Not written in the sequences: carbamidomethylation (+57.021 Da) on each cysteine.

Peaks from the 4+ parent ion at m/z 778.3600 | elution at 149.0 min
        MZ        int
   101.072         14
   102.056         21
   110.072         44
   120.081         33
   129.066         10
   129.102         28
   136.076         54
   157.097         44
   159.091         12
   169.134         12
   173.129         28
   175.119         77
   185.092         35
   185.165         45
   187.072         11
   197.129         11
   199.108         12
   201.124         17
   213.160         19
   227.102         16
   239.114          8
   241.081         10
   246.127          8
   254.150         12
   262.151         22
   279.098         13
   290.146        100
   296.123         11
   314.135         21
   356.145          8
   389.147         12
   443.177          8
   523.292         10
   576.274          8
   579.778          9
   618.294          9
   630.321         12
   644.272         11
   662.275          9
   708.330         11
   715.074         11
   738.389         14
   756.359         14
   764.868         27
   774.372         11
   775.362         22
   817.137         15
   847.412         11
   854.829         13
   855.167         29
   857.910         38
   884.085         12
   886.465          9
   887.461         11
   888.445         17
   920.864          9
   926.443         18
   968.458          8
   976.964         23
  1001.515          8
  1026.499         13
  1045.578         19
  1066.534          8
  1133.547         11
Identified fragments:
175.119: y1
290.146: y2
630.321: y5
579.778: y10 2+
708.330: y12 2+
764.868: y13 2+
857.910: y14 2+
926.443: y15 2+
976.964: y16 2+
1026.499: y17 2+
1133.547: y19 2+
185.092: b2
314.135: b3
443.177: b4
756.359: y13-NH3 2+
968.458: y16-NH3 2+
296.123: b3-H2O
157.097: a2
173.129: int(VT-CO)
187.072: int(EG)
199.108: int(PE-CO)
201.124: int(VT)
227.102: int(PE)
239.114: int(TH)
356.145: int(PEE)
389.147: int(CLD)
101.072: immonium Q
102.056: immonium E
110.072: immonium H
159.091: immonium W
Top candidate: SPEEQCLDVVTHWIQEGEEGRPKDDR as its M+1 isotope
Confidence: toss-up, 45%
Next best: SPEEQ(+0.98)CLDVVTHWIQEGEEGRPKDDR - toss-up, 45%
Species: Homo sapiens | Measured neutral mass: 3109.411 Da (M+1 peak)

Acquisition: Biological source: Homo sapiens. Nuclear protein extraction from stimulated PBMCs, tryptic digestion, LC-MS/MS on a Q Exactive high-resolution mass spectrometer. Sample details: material: peripheral blood mononuclear cells; treatment: inflammatory stimulation; extract: nuclear proteins; method: Q Exactive LC-MS/MS. Digestion of the proteins employed trypsin. Fragmentation: HCD.